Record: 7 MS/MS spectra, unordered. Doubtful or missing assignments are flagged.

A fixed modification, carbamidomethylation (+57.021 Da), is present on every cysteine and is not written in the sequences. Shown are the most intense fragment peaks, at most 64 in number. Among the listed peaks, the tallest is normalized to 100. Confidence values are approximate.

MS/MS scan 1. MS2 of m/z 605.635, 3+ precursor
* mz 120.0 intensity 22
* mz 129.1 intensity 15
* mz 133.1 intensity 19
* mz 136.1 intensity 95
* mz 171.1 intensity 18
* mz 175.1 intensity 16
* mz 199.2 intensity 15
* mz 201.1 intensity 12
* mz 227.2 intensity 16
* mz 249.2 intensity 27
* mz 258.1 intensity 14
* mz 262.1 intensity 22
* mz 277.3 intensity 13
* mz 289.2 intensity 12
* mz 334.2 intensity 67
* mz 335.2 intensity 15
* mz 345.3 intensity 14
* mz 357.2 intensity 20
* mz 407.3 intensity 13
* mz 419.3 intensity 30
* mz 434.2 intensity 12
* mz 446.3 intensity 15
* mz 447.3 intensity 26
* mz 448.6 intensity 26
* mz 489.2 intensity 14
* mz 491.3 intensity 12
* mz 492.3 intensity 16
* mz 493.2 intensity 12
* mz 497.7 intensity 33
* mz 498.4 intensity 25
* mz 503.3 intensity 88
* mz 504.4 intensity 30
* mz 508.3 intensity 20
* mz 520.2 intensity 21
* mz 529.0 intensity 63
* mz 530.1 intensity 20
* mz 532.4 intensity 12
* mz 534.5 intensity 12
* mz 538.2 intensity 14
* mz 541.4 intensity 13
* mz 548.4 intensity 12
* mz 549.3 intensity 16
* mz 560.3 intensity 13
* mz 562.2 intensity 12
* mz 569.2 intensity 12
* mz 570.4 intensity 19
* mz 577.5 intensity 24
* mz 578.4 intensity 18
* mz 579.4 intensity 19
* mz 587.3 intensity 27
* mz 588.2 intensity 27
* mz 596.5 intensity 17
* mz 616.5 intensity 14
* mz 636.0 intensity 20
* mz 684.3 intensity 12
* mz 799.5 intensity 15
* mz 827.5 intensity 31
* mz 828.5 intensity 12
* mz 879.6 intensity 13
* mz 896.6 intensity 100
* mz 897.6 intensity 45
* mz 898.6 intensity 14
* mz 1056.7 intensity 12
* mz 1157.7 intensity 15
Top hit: LGYILTCPS(+79.97)NLGTGLR
ID confidence: 99%
PTMs: phosphorylation on S9
Formula: C76H128N21O26PS
Interpreted peaks:
* mz 120.0 intensity 22 <unknown>
* mz 129.1 intensity 15 <unknown>
* mz 133.1 intensity 19 <unknown>
* mz 136.1 intensity 95 <Y immonium>
* mz 171.1 intensity 18 <b_2>
* mz 175.1 intensity 16 <y_1>
* mz 199.2 intensity 15 <unknown>
* mz 201.1 intensity 12 <unknown>
* mz 227.2 intensity 16 <unknown>
* mz 249.2 intensity 27 <unknown>
* mz 258.1 intensity 14 <unknown>
* mz 262.1 intensity 22 <unknown>
* mz 277.3 intensity 13 <unknown>
* mz 289.2 intensity 12 <unknown>
* mz 334.2 intensity 67 <b_3>
* mz 335.2 intensity 15 <unknown>
* mz 345.3 intensity 14 <y_3>
* mz 357.2 intensity 20 <unknown>
* mz 407.3 intensity 13 <unknown>
* mz 419.3 intensity 30 <a_4>
* mz 434.2 intensity 12 <unknown>
* mz 446.3 intensity 15 <y_4>
* mz 447.3 intensity 26 <b_4>
* mz 448.6 intensity 26 <unknown>
* mz 489.2 intensity 14 <unknown>
* mz 491.3 intensity 12 <unknown>
* mz 492.3 intensity 16 <unknown>
* mz 493.2 intensity 12 <unknown>
* mz 497.7 intensity 33 <y_9++>
* mz 498.4 intensity 25 <unknown>
* mz 503.3 intensity 88 <y_5>
* mz 504.4 intensity 30 <y_5 M+1>
* mz 508.3 intensity 20 <unknown>
* mz 520.2 intensity 21 <unknown>
* mz 529.0 intensity 63 <y_10-H3PO4++>
* mz 530.1 intensity 20 <unknown>
* mz 532.4 intensity 12 <unknown>
* mz 534.5 intensity 12 <unknown>
* mz 538.2 intensity 14 <unknown>
* mz 541.4 intensity 13 <unknown>
* mz 548.4 intensity 12 <unknown>
* mz 549.3 intensity 16 <unknown>
* mz 560.3 intensity 13 <b_5>
* mz 562.2 intensity 12 <unknown>
* mz 569.2 intensity 12 <unknown>
* mz 570.4 intensity 19 <unknown>
* mz 577.5 intensity 24 <unknown>
* mz 578.4 intensity 18 <unknown>
* mz 579.4 intensity 19 <y_11-H3PO4++>
* mz 587.3 intensity 27 <unknown>
* mz 588.2 intensity 27 <unknown>
* mz 596.5 intensity 17 <unknown>
* mz 616.5 intensity 14 <y_6>
* mz 636.0 intensity 20 <unknown>
* mz 684.3 intensity 12 <unknown>
* mz 799.5 intensity 15 <y_8-H3PO4>
* mz 827.5 intensity 31 <unknown>
* mz 828.5 intensity 12 <unknown>
* mz 879.6 intensity 13 <unknown>
* mz 896.6 intensity 100 <y_9-H3PO4>
* mz 897.6 intensity 45 <unknown>
* mz 898.6 intensity 14 <unknown>
* mz 1056.7 intensity 12 <y_10-H3PO4>
* mz 1157.7 intensity 15 <y_11-H3PO4>

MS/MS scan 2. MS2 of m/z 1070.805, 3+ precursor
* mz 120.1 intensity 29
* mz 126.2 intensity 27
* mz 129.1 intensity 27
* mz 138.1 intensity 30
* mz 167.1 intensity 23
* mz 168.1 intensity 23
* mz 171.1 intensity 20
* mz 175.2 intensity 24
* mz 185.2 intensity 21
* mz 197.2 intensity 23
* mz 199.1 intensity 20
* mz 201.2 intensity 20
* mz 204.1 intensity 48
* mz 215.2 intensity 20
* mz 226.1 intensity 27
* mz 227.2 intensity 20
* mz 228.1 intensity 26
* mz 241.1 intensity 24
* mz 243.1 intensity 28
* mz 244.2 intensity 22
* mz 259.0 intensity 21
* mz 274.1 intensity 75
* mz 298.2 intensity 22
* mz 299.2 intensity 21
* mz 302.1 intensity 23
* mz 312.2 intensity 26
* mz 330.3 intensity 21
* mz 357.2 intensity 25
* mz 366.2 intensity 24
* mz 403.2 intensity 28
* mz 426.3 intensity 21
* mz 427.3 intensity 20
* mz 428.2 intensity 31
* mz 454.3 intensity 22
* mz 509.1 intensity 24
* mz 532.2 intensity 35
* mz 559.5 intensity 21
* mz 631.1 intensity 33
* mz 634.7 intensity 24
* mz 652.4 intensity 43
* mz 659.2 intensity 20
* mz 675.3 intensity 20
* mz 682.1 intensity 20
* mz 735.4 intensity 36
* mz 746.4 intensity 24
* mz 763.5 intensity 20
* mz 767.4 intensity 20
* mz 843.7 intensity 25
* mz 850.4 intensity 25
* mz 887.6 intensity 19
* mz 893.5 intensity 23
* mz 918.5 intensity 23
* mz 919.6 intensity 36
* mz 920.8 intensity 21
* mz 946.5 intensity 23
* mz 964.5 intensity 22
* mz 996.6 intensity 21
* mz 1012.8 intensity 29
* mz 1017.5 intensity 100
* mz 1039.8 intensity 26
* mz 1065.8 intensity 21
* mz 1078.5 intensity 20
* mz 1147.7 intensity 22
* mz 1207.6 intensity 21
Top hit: none found

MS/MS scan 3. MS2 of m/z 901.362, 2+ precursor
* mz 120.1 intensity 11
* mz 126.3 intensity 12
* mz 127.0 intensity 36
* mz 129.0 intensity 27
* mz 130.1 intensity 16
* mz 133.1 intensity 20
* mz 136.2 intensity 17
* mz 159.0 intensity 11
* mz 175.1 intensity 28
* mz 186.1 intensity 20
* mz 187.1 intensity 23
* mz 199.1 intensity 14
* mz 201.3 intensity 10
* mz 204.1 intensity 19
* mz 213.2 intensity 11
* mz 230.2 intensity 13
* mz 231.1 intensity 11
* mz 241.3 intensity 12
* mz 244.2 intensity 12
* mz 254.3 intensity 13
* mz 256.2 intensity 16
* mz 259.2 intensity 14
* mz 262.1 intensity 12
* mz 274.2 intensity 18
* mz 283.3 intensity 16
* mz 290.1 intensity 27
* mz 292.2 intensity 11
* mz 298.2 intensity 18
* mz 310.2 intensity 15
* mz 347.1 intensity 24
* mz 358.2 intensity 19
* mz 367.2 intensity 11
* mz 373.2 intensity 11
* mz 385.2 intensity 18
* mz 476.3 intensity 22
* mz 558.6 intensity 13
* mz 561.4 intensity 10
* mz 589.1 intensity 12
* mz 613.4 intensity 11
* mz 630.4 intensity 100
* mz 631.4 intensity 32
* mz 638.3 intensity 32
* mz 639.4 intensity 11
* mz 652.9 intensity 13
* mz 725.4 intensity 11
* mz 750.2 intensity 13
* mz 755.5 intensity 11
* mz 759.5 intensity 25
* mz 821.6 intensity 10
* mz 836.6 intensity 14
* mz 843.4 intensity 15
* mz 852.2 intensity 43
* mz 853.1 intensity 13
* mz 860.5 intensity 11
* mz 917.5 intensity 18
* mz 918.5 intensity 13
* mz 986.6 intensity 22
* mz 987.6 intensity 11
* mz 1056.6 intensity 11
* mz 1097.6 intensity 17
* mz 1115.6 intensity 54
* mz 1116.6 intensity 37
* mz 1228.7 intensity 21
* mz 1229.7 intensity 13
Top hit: DACELES(+79.97)GTEPCVVR
ID confidence: 99%
PTMs: phosphorylation on S7
Formula: C68H113N20O31PS2
Interpreted peaks:
* mz 120.1 intensity 11 <unknown>
* mz 126.3 intensity 12 <unknown>
* mz 127.0 intensity 36 <unknown>
* mz 129.0 intensity 27 <unknown>
* mz 130.1 intensity 16 <unknown>
* mz 133.1 intensity 20 <unknown>
* mz 136.2 intensity 17 <unknown>
* mz 159.0 intensity 11 <unknown>
* mz 175.1 intensity 28 <y_1>
* mz 186.1 intensity 20 <unknown>
* mz 187.1 intensity 23 <b_2>
* mz 199.1 intensity 14 <unknown>
* mz 201.3 intensity 10 <unknown>
* mz 204.1 intensity 19 <unknown>
* mz 213.2 intensity 11 <unknown>
* mz 230.2 intensity 13 <unknown>
* mz 231.1 intensity 11 <unknown>
* mz 241.3 intensity 12 <unknown>
* mz 244.2 intensity 12 <unknown>
* mz 254.3 intensity 13 <unknown>
* mz 256.2 intensity 16 <y_2-H2O>
* mz 259.2 intensity 14 <unknown>
* mz 262.1 intensity 12 <unknown>
* mz 274.2 intensity 18 <y_2>
* mz 283.3 intensity 16 <unknown>
* mz 290.1 intensity 27 <unknown>
* mz 292.2 intensity 11 <unknown>
* mz 298.2 intensity 18 <unknown>
* mz 310.2 intensity 15 <unknown>
* mz 347.1 intensity 24 <b_3>
* mz 358.2 intensity 19 <unknown>
* mz 367.2 intensity 11 <unknown>
* mz 373.2 intensity 11 <y_3>
* mz 385.2 intensity 18 <unknown>
* mz 476.3 intensity 22 <b_4>
* mz 558.6 intensity 13 <unknown>
* mz 561.4 intensity 10 <unknown>
* mz 589.1 intensity 12 <unknown>
* mz 613.4 intensity 11 <unknown>
* mz 630.4 intensity 100 <y_5>
* mz 631.4 intensity 32 <y_5 M+1>
* mz 638.3 intensity 32 <unknown>
* mz 639.4 intensity 11 <unknown>
* mz 652.9 intensity 13 <unknown>
* mz 725.4 intensity 11 <unknown>
* mz 750.2 intensity 13 <unknown>
* mz 755.5 intensity 11 <unknown>
* mz 759.5 intensity 25 <y_6>
* mz 821.6 intensity 10 <unknown>
* mz 836.6 intensity 14 <unknown>
* mz 843.4 intensity 15 <unknown>
* mz 852.2 intensity 43 <precursor-H3PO4++>
* mz 853.1 intensity 13 <unknown>
* mz 860.5 intensity 11 <y_7>
* mz 917.5 intensity 18 <y_8>
* mz 918.5 intensity 13 <y_8 M+1>
* mz 986.6 intensity 22 <y_9-H3PO4>
* mz 987.6 intensity 11 <y_9-H3PO4 M+1>
* mz 1056.6 intensity 11 <unknown>
* mz 1097.6 intensity 17 <unknown>
* mz 1115.6 intensity 54 <y_10-H3PO4>
* mz 1116.6 intensity 37 <y_10-H3PO4 M+1>
* mz 1228.7 intensity 21 <y_11-H3PO4>
* mz 1229.7 intensity 13 <y_11-H3PO4 M+1>

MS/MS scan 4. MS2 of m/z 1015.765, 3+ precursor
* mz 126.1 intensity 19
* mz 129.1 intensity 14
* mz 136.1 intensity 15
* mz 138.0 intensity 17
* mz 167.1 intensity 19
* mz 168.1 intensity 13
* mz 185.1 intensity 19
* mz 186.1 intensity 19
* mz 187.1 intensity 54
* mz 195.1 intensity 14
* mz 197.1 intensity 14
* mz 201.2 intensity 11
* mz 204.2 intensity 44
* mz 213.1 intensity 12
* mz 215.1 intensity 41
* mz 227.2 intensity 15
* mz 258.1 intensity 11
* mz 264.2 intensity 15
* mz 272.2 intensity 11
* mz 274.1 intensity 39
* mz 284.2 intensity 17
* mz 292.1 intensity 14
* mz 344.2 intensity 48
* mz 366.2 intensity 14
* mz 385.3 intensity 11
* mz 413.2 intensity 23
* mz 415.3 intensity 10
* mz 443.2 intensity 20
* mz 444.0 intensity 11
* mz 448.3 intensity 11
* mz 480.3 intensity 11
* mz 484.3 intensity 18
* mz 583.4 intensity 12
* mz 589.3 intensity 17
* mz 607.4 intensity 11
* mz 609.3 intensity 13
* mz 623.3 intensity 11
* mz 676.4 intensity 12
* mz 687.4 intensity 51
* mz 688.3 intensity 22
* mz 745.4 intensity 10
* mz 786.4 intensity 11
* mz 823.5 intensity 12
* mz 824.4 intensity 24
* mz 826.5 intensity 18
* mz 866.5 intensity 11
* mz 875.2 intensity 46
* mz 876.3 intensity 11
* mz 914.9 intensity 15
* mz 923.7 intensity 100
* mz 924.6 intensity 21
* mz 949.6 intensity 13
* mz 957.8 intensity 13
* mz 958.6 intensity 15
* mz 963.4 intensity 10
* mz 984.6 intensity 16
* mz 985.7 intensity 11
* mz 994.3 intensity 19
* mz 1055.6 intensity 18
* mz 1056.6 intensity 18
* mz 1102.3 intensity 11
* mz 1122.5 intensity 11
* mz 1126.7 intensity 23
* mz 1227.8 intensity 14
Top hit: none found

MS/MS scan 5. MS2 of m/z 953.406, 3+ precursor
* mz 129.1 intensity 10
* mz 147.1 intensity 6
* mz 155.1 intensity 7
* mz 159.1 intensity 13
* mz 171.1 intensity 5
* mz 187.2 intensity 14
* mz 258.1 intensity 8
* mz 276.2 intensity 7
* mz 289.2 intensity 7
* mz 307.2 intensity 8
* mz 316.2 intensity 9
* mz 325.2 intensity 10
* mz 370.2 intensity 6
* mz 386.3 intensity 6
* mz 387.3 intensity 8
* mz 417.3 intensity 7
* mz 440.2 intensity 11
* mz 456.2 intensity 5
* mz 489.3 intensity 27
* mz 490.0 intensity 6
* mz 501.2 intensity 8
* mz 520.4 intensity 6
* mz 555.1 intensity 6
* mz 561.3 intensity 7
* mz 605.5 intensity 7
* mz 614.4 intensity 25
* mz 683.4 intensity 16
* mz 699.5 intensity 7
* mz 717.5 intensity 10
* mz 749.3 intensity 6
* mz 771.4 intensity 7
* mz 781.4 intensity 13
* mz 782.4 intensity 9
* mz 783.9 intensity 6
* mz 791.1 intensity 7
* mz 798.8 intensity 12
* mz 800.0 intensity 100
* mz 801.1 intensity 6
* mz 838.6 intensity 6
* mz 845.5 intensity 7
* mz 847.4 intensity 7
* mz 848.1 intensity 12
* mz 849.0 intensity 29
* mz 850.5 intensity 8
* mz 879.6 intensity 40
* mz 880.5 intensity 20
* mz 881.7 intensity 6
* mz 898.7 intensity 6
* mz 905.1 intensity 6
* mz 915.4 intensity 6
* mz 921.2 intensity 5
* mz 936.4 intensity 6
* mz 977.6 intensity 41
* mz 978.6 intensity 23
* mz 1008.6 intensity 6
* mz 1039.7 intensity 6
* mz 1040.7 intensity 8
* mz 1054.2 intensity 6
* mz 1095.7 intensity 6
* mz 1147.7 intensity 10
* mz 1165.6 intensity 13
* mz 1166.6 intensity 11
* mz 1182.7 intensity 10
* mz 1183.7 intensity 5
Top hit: DAETGSSQCQTPGSTASSEPVS(+79.97)PLQEK
ID confidence: 99%
PTMs: phosphorylation on S22
Formula: C111H181N32O52PS
Interpreted peaks:
* mz 129.1 intensity 10 <y_1-H2O>
* mz 147.1 intensity 6 <y_1>
* mz 155.1 intensity 7 <unknown>
* mz 159.1 intensity 13 <a_2>
* mz 171.1 intensity 5 <unknown>
* mz 187.2 intensity 14 <b_2>
* mz 258.1 intensity 8 <unknown>
* mz 276.2 intensity 7 <y_2>
* mz 289.2 intensity 7 <unknown>
* mz 307.2 intensity 8 <unknown>
* mz 316.2 intensity 9 <b_3>
* mz 325.2 intensity 10 <unknown>
* mz 370.2 intensity 6 <unknown>
* mz 386.3 intensity 6 <y_3-H2O>
* mz 387.3 intensity 8 <y_3-NH3>
* mz 417.3 intensity 7 <b_4>
* mz 440.2 intensity 11 <unknown>
* mz 456.2 intensity 5 <b_5-H2O>
* mz 489.3 intensity 27 <y_8++>
* mz 490.0 intensity 6 <unknown>
* mz 501.2 intensity 8 <unknown>
* mz 520.4 intensity 6 <unknown>
* mz 555.1 intensity 6 <unknown>
* mz 561.3 intensity 7 <b_6>
* mz 605.5 intensity 7 <unknown>
* mz 614.4 intensity 25 <y_5>
* mz 683.4 intensity 16 <y_6-H3PO4>
* mz 699.5 intensity 7 <unknown>
* mz 717.5 intensity 10 <unknown>
* mz 749.3 intensity 6 <unknown>
* mz 771.4 intensity 7 <unknown>
* mz 781.4 intensity 13 <y_6>
* mz 782.4 intensity 9 <unknown>
* mz 783.9 intensity 6 <unknown>
* mz 791.1 intensity 7 <unknown>
* mz 798.8 intensity 12 <y_15++ or y_16-H3PO4++>
* mz 800.0 intensity 100 <unknown>
* mz 801.1 intensity 6 <unknown>
* mz 838.6 intensity 6 <unknown>
* mz 845.5 intensity 7 <unknown>
* mz 847.4 intensity 7 <y_16++>
* mz 848.1 intensity 12 <unknown>
* mz 849.0 intensity 29 <y_17-H3PO4++>
* mz 850.5 intensity 8 <unknown>
* mz 879.6 intensity 40 <y_8-H3PO4>
* mz 880.5 intensity 20 <unknown>
* mz 881.7 intensity 6 <unknown>
* mz 898.7 intensity 6 <unknown>
* mz 905.1 intensity 6 <unknown>
* mz 915.4 intensity 6 <unknown>
* mz 921.2 intensity 5 <unknown>
* mz 936.4 intensity 6 <b_9>
* mz 977.6 intensity 41 <y_8>
* mz 978.6 intensity 23 <y_8 M+1>
* mz 1008.6 intensity 6 <y_9-H3PO4>
* mz 1039.7 intensity 6 <b_21++>
* mz 1040.7 intensity 8 <unknown>
* mz 1054.2 intensity 6 <unknown>
* mz 1095.7 intensity 6 <y_10-H3PO4>
* mz 1147.7 intensity 10 <unknown>
* mz 1165.6 intensity 13 <b_11>
* mz 1166.6 intensity 11 <b_11 M+1>
* mz 1182.7 intensity 10 <y_11-H3PO4>
* mz 1183.7 intensity 5 <y_11-H3PO4 M+1>

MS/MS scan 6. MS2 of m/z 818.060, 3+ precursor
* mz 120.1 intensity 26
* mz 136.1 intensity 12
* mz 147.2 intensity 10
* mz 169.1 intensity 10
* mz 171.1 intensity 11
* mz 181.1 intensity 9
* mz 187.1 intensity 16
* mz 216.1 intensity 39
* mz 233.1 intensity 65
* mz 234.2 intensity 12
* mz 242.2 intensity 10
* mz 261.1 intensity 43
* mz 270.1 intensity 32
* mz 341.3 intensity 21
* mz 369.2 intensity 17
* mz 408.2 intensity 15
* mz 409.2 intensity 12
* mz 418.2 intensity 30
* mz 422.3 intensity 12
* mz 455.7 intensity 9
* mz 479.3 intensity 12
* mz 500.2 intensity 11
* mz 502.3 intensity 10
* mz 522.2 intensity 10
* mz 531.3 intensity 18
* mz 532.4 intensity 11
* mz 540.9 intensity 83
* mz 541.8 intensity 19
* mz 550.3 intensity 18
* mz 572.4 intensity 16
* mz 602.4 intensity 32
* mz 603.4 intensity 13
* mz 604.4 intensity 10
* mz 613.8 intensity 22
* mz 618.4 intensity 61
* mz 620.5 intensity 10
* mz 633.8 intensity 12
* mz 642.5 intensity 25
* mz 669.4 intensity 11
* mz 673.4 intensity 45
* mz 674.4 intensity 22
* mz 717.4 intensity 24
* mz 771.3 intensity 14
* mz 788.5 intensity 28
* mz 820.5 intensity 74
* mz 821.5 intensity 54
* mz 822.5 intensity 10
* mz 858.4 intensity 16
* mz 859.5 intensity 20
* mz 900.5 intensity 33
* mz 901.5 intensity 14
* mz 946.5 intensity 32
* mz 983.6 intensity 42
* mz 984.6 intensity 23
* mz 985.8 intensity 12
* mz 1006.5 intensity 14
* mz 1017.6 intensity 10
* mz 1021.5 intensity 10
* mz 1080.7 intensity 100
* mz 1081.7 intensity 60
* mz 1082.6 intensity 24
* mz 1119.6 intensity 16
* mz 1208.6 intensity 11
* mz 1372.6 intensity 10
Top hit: IGVVGGCQEY(+79.97)TGAPYFAAISALK
ID confidence: 70%
Next best: IGVVGGCQEYT(+79.97)GAPYFAAISALK, probability 25%
The doubt is over which residue is modified.
Interpreted peaks (first sequence):
* mz 120.1 intensity 26 <F immonium>
* mz 136.1 intensity 12 <Y immonium>
* mz 147.2 intensity 10 <y_1>
* mz 169.1 intensity 10 <unknown>
* mz 171.1 intensity 11 <b_2>
* mz 181.1 intensity 9 <unknown>
* mz 187.1 intensity 16 <unknown>
* mz 216.1 intensity 39 <unknown>
* mz 233.1 intensity 65 <unknown>
* mz 234.2 intensity 12 <unknown>
* mz 242.2 intensity 10 <a_3 or y_2-H2O>
* mz 261.1 intensity 43 <unknown>
* mz 270.1 intensity 32 <b_3>
* mz 341.3 intensity 21 <a_4>
* mz 369.2 intensity 17 <b_4>
* mz 408.2 intensity 15 <b_5-H2O>
* mz 409.2 intensity 12 <unknown>
* mz 418.2 intensity 30 <y_4>
* mz 422.3 intensity 12 <unknown>
* mz 455.7 intensity 9 <unknown>
* mz 479.3 intensity 12 <unknown>
* mz 500.2 intensity 11 <unknown>
* mz 502.3 intensity 10 <unknown>
* mz 522.2 intensity 10 <unknown>
* mz 531.3 intensity 18 <y_5>
* mz 532.4 intensity 11 <unknown>
* mz 540.9 intensity 83 <y_10++>
* mz 541.8 intensity 19 <unknown>
* mz 550.3 intensity 18 <unknown>
* mz 572.4 intensity 16 <b_10++>
* mz 602.4 intensity 32 <y_6>
* mz 603.4 intensity 13 <y_6 M+1>
* mz 604.4 intensity 10 <unknown>
* mz 613.8 intensity 22 <b_11-H2O++>
* mz 618.4 intensity 61 <unknown>
* mz 620.5 intensity 10 <unknown>
* mz 633.8 intensity 12 <unknown>
* mz 642.5 intensity 25 <b_12-H2O++>
* mz 669.4 intensity 11 <unknown>
* mz 673.4 intensity 45 <y_7>
* mz 674.4 intensity 22 <y_7 M+1>
* mz 717.4 intensity 24 <unknown>
* mz 771.3 intensity 14 <b_8>
* mz 788.5 intensity 28 <unknown>
* mz 820.5 intensity 74 <y_8>
* mz 821.5 intensity 54 <unknown>
* mz 822.5 intensity 10 <unknown>
* mz 858.4 intensity 16 <unknown>
* mz 859.5 intensity 20 <unknown>
* mz 900.5 intensity 33 <b_9>
* mz 901.5 intensity 14 <b_9 M+1>
* mz 946.5 intensity 32 <unknown>
* mz 983.6 intensity 42 <y_9>
* mz 984.6 intensity 23 <y_9 M+1>
* mz 985.8 intensity 12 <unknown>
* mz 1006.5 intensity 14 <unknown>
* mz 1017.6 intensity 10 <unknown>
* mz 1021.5 intensity 10 <unknown>
* mz 1080.7 intensity 100 <y_10>
* mz 1081.7 intensity 60 <y_10 M+1>
* mz 1082.6 intensity 24 <unknown>
* mz 1119.6 intensity 16 <unknown>
* mz 1208.6 intensity 11 <y_12>
* mz 1372.6 intensity 10 <b_13>

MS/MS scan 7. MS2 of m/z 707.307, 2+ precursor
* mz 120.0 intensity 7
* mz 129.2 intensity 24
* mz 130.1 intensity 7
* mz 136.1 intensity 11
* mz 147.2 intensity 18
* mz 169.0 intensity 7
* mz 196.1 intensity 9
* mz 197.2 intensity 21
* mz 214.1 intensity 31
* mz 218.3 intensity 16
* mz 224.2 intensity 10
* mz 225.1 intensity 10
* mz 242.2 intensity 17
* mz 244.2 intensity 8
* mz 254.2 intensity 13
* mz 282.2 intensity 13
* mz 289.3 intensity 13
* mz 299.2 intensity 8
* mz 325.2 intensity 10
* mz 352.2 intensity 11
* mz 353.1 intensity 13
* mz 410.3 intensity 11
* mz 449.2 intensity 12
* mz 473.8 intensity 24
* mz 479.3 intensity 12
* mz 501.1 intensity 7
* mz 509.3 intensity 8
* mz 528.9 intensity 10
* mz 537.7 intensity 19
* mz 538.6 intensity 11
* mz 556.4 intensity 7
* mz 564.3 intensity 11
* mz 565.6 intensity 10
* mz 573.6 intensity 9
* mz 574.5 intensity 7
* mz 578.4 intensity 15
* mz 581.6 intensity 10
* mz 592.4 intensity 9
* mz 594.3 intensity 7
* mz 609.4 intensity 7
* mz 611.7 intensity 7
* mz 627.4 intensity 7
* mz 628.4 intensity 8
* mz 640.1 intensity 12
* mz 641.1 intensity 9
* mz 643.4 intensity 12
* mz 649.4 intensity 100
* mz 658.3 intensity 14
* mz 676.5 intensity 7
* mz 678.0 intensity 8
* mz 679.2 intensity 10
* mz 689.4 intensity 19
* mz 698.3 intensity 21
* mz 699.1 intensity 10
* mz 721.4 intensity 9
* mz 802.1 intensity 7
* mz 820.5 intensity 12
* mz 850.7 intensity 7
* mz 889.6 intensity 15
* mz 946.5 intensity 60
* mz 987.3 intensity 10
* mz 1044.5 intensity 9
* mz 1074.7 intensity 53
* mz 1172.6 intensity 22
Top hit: QLGAGS(+79.97)IEECAAK
ID confidence: 99%
PTMs: phosphorylation on S6
Formula: C54H93N16O24PS
Interpreted peaks:
* mz 120.0 intensity 7 <unknown>
* mz 129.2 intensity 24 <y_1-H2O>
* mz 130.1 intensity 7 <unknown>
* mz 136.1 intensity 11 <unknown>
* mz 147.2 intensity 18 <y_1>
* mz 169.0 intensity 7 <unknown>
* mz 196.1 intensity 9 <unknown>
* mz 197.2 intensity 21 <unknown>
* mz 214.1 intensity 31 <a_2>
* mz 218.3 intensity 16 <y_2>
* mz 224.2 intensity 10 <b_2-H2O>
* mz 225.1 intensity 10 <b_2-NH3>
* mz 242.2 intensity 17 <b_2>
* mz 244.2 intensity 8 <unknown>
* mz 254.2 intensity 13 <unknown>
* mz 282.2 intensity 13 <b_3-NH3>
* mz 289.3 intensity 13 <y_3>
* mz 299.2 intensity 8 <b_3>
* mz 325.2 intensity 10 <unknown>
* mz 352.2 intensity 11 <b_4-H2O>
* mz 353.1 intensity 13 <unknown>
* mz 410.3 intensity 11 <b_5-NH3>
* mz 449.2 intensity 12 <y_4>
* mz 473.8 intensity 24 <y_9-H3PO4++>
* mz 479.3 intensity 12 <unknown>
* mz 501.1 intensity 7 <unknown>
* mz 509.3 intensity 8 <y_10-H3PO4++>
* mz 528.9 intensity 10 <unknown>
* mz 537.7 intensity 19 <unknown>
* mz 538.6 intensity 11 <unknown>
* mz 556.4 intensity 7 <unknown>
* mz 564.3 intensity 11 <unknown>
* mz 565.6 intensity 10 <unknown>
* mz 573.6 intensity 9 <unknown>
* mz 574.5 intensity 7 <unknown>
* mz 578.4 intensity 15 <y_5>
* mz 581.6 intensity 10 <unknown>
* mz 592.4 intensity 9 <unknown>
* mz 594.3 intensity 7 <b_6>
* mz 609.4 intensity 7 <b_7-H3PO4>
* mz 611.7 intensity 7 <unknown>
* mz 627.4 intensity 7 <unknown>
* mz 628.4 intensity 8 <unknown>
* mz 640.1 intensity 12 <unknown>
* mz 641.1 intensity 9 <unknown>
* mz 643.4 intensity 12 <y_12++>
* mz 649.4 intensity 100 <unknown>
* mz 658.3 intensity 14 <precursor-H3PO4++>
* mz 676.5 intensity 7 <unknown>
* mz 678.0 intensity 8 <unknown>
* mz 679.2 intensity 10 <unknown>
* mz 689.4 intensity 19 <b_7-H2O or y_6-H2O>
* mz 698.3 intensity 21 <precursor-H2O++>
* mz 699.1 intensity 10 <unknown>
* mz 721.4 intensity 9 <unknown>
* mz 802.1 intensity 7 <unknown>
* mz 820.5 intensity 12 <y_7>
* mz 850.7 intensity 7 <unknown>
* mz 889.6 intensity 15 <unknown>
* mz 946.5 intensity 60 <y_9-H3PO4>
* mz 987.3 intensity 10 <y_8>
* mz 1044.5 intensity 9 <y_9>
* mz 1074.7 intensity 53 <y_11-H3PO4>
* mz 1172.6 intensity 22 <y_11>

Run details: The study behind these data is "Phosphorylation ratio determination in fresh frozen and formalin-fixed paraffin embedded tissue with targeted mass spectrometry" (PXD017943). Species of origin: Homo sapiens. Measurements were performed with Orbitrap Fusion Lumos as the instrument. Fragment tolerance: 0.5 m/z.